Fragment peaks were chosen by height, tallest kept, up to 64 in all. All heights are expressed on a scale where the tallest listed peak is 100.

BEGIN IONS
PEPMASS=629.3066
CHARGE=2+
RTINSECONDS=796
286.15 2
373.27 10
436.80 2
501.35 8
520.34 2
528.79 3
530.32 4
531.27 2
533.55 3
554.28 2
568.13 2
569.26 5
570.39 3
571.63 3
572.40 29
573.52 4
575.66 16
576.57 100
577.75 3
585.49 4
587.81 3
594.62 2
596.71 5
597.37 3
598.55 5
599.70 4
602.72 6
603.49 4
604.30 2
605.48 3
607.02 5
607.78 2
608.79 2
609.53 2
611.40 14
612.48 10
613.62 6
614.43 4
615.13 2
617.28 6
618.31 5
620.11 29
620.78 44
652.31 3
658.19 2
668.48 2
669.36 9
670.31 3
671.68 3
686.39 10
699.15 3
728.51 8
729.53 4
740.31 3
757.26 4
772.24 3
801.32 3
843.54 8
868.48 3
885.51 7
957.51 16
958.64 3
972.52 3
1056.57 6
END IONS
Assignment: SNVNDGVAQSTR[Label:13C(6)15N(4)] - 0.99
Theoretical neutral mass: 1256.5985 Da
Precursor error: +0.1 ppm
Share of listed intensity explained: 38%
Bond coverage: 7 of 11
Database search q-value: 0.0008
Taxon: Mus musculus
Precursor neutral mass: 1256.599 Da
Identified fragments:
286.15 y2 +TR[Label:13C(6)15N(4)]
373.27 y3 +S
501.35 y4 +Q
572.40 y5 +A
728.51 y7 +GV
843.54 y8 +D
957.51 y9 +N
530.32 b5
686.39 b7 +GV
885.51 b9 +AQ
972.52 b10 +S
569.26 b6-H2O
669.36 b7-NH3
740.31 b8-NH3
868.48 b9-NH3
620.78 prec-H2O 2+
573.52 y5 13C
670.31 b7-NH3 13C
729.53 y7 13C
958.64 y9 13C

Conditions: The analysed material came from Mus musculus. Streptavidin-aptamer tagged RNA bait on streptavidin beads, incubated with SILAC MIN6 lysate (heavy: Pax6os1; light: Slc16a1 3' UTR control), biotin elution; Orbitrap Fusion LC-MS/MS. Recorded for this sample: strain: MIN6; material: cell lysate; treatment: RNA pull-down; bait: Pax6os1 (heavy) mixed with Slc16a1 3' UTR control (light). The enzyme used for digestion was trypsin. Instrument: Orbitrap Fusion; fragmentation: CID. MS2 resolution: low (0.5 m/z tolerance).